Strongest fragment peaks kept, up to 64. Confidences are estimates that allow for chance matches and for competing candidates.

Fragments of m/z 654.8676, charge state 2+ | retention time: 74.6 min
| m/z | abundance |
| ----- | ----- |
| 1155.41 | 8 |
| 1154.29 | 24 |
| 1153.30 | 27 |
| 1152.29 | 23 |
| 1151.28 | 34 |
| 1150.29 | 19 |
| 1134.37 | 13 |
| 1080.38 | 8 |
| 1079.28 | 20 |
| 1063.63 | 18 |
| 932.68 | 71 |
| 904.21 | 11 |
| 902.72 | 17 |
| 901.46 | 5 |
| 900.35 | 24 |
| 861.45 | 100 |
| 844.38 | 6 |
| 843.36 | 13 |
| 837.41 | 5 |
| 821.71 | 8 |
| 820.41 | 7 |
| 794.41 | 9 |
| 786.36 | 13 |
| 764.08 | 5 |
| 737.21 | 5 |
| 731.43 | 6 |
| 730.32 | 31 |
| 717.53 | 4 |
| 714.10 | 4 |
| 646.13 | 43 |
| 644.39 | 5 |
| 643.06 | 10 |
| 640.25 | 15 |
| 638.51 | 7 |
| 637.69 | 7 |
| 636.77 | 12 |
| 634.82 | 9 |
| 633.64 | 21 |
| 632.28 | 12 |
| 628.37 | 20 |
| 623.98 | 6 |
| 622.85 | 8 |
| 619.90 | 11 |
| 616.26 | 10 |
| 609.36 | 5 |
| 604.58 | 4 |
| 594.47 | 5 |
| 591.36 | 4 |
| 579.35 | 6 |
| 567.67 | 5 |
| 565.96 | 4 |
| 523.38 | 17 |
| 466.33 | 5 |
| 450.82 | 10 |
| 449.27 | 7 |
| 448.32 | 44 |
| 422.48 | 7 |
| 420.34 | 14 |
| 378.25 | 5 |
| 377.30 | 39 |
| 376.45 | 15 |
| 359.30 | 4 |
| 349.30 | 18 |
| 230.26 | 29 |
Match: [TMT6plex]-FAPANLGYAR (99%)
Mods: a TMT 6/10/11-plex tag on the N-terminus
Precursor mass error: +1.3 ppm
Share of listed intensity explained: 48%
Cleavages seen: 8 of 9
Taxon: Homo sapiens
Measured neutral mass: 1307.721 Da
Order not fixed by the main ion series: P3-A4
Annotation: 349.30 (a1); 377.30 (b1); 378.25 (b1 M+1); 420.34 (a2); 448.32 (b2); 466.33 (y4); 579.35 (y5); 616.26 (b4); 646.13 (precursor-H2O^2); 730.32 (b5); 731.43 (b5 M+1); 843.36 (b6); 861.45 (y8); 900.35 (b7); 901.46 (b7 M+1); 932.68 (y9); 1063.63 (b8); 1134.37 (b9)

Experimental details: The sample derives from Homo sapiens. Digest: trypsin. Precursors were fragmented using CID; instrument: Orbitrap Fusion. Fragment tolerance: 0.5 m/z.